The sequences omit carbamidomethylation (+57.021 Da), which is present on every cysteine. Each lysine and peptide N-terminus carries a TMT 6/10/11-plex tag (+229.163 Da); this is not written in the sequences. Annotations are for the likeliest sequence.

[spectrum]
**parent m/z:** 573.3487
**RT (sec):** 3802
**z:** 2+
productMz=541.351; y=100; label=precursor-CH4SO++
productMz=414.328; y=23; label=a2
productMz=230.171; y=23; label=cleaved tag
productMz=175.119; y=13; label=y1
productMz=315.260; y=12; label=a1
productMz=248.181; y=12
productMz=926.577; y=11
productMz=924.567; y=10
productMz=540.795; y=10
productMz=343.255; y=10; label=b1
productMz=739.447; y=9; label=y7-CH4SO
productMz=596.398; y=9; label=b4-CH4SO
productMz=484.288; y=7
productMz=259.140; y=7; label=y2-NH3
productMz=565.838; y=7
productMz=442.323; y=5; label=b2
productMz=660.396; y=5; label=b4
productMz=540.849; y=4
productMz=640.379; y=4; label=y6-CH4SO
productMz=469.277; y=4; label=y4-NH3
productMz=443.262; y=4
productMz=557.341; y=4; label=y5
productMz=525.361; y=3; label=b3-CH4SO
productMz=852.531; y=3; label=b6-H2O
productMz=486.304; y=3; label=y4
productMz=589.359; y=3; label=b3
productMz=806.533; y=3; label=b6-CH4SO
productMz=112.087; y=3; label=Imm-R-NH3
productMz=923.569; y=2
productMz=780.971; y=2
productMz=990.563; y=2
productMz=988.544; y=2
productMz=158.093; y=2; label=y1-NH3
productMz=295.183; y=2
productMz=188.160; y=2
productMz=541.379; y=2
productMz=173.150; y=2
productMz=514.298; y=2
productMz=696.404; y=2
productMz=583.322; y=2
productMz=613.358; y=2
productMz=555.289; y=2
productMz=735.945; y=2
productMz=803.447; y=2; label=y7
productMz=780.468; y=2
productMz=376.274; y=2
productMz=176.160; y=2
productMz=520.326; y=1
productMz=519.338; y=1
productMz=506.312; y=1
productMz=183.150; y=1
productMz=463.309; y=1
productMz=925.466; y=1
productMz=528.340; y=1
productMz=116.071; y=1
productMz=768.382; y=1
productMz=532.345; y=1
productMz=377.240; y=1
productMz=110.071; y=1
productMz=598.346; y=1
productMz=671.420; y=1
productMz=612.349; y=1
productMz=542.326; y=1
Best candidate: IVM[+15.9949]APLTR (99%)
PTMs: oxidation on M3; Theoretical neutral mass: 1144.6841 Da; Precursor mass error: -1.1 ppm; Matched intensity: 68%; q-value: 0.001; Measured neutral mass: 1144.683 Da; Order taken from the database: P5-T7

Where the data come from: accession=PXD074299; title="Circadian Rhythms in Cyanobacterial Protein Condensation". The material is from Synechococcus elongatus PCC 7942 = FACHB-805. Experimental condition: strain: PCC 7942; time: dusk; extract: insoluble pellet fraction. The sample was digested using trypsin. Fragmentation: HCD; instrument: Orbitrap Fusion Lumos.